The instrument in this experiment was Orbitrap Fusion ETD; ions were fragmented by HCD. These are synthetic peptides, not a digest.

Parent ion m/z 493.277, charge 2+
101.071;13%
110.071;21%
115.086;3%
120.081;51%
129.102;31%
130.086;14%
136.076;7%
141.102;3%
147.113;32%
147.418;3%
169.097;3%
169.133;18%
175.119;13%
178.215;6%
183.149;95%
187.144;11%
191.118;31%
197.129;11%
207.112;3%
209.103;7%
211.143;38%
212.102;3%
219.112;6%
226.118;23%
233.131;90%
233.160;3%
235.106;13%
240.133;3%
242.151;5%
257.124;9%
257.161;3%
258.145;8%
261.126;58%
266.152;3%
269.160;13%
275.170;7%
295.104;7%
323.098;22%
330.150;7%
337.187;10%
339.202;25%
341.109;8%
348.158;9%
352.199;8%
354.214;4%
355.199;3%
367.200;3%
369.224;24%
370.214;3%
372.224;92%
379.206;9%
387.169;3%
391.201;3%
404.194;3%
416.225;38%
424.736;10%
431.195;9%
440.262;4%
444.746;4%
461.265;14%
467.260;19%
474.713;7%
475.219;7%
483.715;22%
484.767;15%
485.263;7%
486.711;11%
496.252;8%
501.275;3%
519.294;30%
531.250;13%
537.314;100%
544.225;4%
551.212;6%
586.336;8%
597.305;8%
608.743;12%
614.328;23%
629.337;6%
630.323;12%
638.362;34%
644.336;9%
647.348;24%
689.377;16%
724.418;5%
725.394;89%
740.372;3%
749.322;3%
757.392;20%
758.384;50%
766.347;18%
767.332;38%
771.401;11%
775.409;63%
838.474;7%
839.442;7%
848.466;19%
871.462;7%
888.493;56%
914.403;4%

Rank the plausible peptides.
PLQQFPQK - 99%

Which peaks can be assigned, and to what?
{"147.113": "y1 +K", "275.170": "y2 +Q", "372.224": "y3 +P", "519.294": "y4 +F", "647.348": "y5 +Q", "775.409": "y6 +Q", "888.493": "y7 +L", "444.746": "y7^2", "211.143": "b2 +PL", "339.202": "b3 +Q", "467.260": "b4 +Q", "614.328": "b5 +F", "839.442": "b7 +PQ", "129.102": "y1-H2O", "130.086": "y1-NH3", "257.161": "y2-H2O", "258.145": "y2-NH3", "354.214": "y3-H2O", "355.199": "y3-NH3", "501.275": "y4-H2O", "630.323": "y5-NH3", "758.384": "y6-NH3", "871.462": "y7-NH3", "597.305": "b5-NH3", "183.149": "a2", "586.336": "a5", "484.767": "prec-NH3^2", "370.214": "int LQQ", "404.194": "int QQF", "101.071": "imm. Q", "120.081": "imm. F", "485.263": "prec-NH3^2 M+1"}